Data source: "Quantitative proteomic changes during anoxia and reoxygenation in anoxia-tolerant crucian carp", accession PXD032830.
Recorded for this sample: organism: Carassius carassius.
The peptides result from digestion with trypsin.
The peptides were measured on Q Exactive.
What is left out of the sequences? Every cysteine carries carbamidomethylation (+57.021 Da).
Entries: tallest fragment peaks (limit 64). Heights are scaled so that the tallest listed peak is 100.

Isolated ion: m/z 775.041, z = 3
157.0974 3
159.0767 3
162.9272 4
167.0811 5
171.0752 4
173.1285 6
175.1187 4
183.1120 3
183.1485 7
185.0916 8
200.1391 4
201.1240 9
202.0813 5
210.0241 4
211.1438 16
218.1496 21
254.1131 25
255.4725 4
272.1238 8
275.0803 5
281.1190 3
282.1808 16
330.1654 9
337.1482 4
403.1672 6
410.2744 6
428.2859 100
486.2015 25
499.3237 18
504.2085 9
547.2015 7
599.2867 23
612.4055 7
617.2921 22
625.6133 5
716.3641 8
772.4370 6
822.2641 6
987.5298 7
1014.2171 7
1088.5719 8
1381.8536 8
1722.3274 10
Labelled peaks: y2 (218.1496), y4 (428.2859), y5 (499.3237), y6 (612.4055), y7 (772.4370), y9 (987.5298), y10 (1088.5719), b2 (185.0916), b3 (272.1238), b4 (403.1672), b5 (504.2085), b6 (617.2921), b7 (716.3641), y2-H2O (200.1391), y2-NH3 (201.1240), y4-H2O (410.2744), b2-H2O (167.0811), b3-H2O (254.1131), b5-H2O (486.2015), b6-H2O (599.2867), a2 (157.0974), int(AS) (159.0767), int(PL-CO) (183.1485), int(SN) (202.0813), int(PL) (211.1438), int(NC) (275.0803), int(LAP) (282.1808)
What it could be:
* PSSMTIVSNASCTTNCLAPLAK, probability 0.99
Intensity explained: 81%
Cleavages seen: 13 of 21
Residues whose order the peaks leave open: P1-S2, S8-C12, T14-N15, P19-L20, A21-K22